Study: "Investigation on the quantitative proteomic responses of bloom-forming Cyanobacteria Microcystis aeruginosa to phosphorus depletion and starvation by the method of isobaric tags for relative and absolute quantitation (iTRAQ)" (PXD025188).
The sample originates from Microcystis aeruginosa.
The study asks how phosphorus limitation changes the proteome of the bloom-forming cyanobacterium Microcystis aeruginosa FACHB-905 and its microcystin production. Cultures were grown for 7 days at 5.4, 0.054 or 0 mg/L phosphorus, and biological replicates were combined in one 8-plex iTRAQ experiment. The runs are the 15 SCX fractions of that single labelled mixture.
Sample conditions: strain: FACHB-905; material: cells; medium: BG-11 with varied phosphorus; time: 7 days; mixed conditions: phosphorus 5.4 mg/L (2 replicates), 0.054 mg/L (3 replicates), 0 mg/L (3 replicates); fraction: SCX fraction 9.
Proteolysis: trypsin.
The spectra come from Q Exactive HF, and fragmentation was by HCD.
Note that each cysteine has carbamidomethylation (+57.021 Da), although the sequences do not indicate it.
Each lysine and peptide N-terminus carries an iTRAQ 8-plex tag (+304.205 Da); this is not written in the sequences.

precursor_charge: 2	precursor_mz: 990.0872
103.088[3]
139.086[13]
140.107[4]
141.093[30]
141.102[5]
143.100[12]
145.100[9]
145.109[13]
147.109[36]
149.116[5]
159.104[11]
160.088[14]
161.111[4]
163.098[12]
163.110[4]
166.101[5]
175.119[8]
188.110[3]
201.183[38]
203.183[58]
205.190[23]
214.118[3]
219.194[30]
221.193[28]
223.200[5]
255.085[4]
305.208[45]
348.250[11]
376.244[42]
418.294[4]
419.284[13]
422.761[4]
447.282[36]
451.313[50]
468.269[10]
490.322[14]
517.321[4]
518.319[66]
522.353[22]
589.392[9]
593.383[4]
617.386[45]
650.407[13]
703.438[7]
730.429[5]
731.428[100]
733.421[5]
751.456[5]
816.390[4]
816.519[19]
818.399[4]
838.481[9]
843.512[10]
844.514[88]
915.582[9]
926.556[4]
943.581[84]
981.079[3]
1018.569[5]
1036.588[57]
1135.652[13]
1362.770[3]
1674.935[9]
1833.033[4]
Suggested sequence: AAAVNIVPTSTGAAK
ID confidence: firm
Runners-up: none
Formula: C73[13C]14H151N23[15N]2O26 | Theoretical neutral mass: 1978.1672 Da | Precursor mass error: -3.7 ppm | Explained intensity: 64% | Backbone bonds with an ion: 13 of 14 | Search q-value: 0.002 | From protein: Glyceraldehyde-3-phosphate dehydrogenase (MAE_25030, B0JHH3) | Organism: Microcystis aeruginosa | Measured neutral mass: 1978.160 Da
Fragment ions:
- 214.118: internal-VN
- 305.208: whole tag
- 348.250: a1
- 376.244: b1
- 419.284: a2
- 447.282: b2
- 451.313: y1
- 490.322: a3
- 518.319: b3
- 522.353: y2
- 589.392: a4
- 593.383: y3
- 617.386: b4
- 650.407: y4
- 703.438: a5
- 731.428: b5
- 751.456: y5
- 816.519: a6
- 838.481: y6
- 844.514: b6
- 915.582: a7
- 926.556: b7-NH3
- 943.581: b7
- 981.079: precursor-H2O^2+
- 1018.569: y8-H2O
- 1036.588: y8
- 1135.652: y9
- 1362.770: y11